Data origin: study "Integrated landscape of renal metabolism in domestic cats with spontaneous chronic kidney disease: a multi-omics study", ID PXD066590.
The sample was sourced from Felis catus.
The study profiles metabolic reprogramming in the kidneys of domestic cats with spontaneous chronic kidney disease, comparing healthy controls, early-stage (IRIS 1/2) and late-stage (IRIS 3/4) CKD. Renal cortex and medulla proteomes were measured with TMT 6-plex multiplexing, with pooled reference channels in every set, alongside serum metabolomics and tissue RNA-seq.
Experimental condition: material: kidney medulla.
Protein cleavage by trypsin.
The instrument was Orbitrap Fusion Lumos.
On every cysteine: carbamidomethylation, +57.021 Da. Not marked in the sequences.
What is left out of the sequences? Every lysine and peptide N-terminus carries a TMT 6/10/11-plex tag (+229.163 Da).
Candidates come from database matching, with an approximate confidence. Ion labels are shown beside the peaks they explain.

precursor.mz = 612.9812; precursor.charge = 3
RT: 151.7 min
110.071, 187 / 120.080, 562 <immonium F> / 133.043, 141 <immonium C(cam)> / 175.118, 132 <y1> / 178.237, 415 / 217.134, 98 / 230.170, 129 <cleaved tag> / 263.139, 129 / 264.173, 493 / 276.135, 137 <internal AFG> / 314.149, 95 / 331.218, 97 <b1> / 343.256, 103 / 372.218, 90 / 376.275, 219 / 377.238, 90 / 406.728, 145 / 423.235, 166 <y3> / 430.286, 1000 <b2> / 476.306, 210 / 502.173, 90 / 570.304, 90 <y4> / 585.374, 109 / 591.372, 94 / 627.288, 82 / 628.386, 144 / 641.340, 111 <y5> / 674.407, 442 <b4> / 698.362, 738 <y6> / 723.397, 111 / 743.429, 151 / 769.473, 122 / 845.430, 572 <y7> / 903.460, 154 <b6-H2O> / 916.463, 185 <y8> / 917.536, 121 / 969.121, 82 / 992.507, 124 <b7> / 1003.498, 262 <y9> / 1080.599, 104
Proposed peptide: TVPFCSAFGAFFTR
Reliability: 0.99
Formula: C84[13C]4H126N19[15N]O21S; Monoisotopic mass: 1835.9232 Da; Share of listed intensity explained: 59%; Backbone bonds with an ion: 11 of 13; Species: Felis catus; Neutral mass: 1835.922 Da; Order taken from the database: P3-F4, F12-T13